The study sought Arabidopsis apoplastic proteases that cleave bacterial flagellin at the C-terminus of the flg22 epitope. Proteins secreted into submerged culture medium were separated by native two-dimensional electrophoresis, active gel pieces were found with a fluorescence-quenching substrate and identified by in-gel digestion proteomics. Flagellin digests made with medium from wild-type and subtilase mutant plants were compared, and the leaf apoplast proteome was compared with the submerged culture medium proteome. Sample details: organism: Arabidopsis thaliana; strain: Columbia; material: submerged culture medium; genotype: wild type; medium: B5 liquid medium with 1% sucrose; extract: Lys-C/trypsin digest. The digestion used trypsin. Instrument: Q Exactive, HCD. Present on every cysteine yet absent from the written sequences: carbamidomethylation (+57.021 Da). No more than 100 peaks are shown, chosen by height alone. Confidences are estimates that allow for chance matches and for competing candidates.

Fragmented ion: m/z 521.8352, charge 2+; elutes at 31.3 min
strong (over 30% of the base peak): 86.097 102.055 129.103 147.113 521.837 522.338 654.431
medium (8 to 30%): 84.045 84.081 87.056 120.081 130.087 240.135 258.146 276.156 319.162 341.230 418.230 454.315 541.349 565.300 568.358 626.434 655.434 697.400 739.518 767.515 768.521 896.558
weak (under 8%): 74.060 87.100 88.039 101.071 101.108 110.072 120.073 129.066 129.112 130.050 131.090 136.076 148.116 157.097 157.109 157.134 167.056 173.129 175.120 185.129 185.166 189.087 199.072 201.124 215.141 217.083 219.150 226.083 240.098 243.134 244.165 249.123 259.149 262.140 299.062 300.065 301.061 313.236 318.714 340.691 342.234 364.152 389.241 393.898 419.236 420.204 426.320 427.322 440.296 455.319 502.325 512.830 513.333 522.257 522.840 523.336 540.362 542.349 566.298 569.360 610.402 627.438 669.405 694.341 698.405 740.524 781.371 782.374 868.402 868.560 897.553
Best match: RALVTLIEK
ID confidence: near certain, 99%
Error: +1.2 ppm
Source protein: Glutathione S-transferase F9 (GSTF9, O80852)
Neutral mass: 1041.656 Da
Stretches of unproven order: R1-L3
Explained peaks:
mz,ion
74.060,Imm-T
84.045,Imm-E-H2O
84.081,Imm-K-NH3
86.097,Imm-L/I
87.100,Imm-L/I M+1
101.108,Imm-K
102.055,Imm-E
129.103,y1-H2O
129.112,a1
130.087,y1-NH3
131.090,y1-NH3 M+1
147.113,y1
148.116,y1 M+1
157.134,int. AL-CO
173.129,int. VT-CO
185.129,int. AL
201.124,int. VT
215.141,int. TL
243.134,int. IE
258.146,y2-H2O
259.149,y2-H2O M+1
276.156,y2
313.236,a3
318.714,b6-H2O++
341.230,b3
342.234,b3 M+1
389.241,y3
440.296,b4
502.325,y4
512.830,prec-H2O++
513.333,prec-H2O++ M+1
521.837,prec++
522.338,prec++ M+1
522.840,prec++ M+2
541.349,b5
542.349,b5 M+1
626.434,a6
627.438,a6 M+1
654.431,b6
655.434,b6 M+1
739.518,a7
740.524,a7 M+1
767.515,b7
768.521,b7 M+1
868.560,y8-H2O
896.558,b8
897.553,b8 M+1
Looks chimeric with: RAILNESSEFVGDK, charge 3, m/z 522.27; its peaks: y2 262.140, y3 319.162, y4 418.230, b4 454.315, y5 565.300, b5 568.358, y6 694.341, b6 697.400, y7 781.371, y8 868.402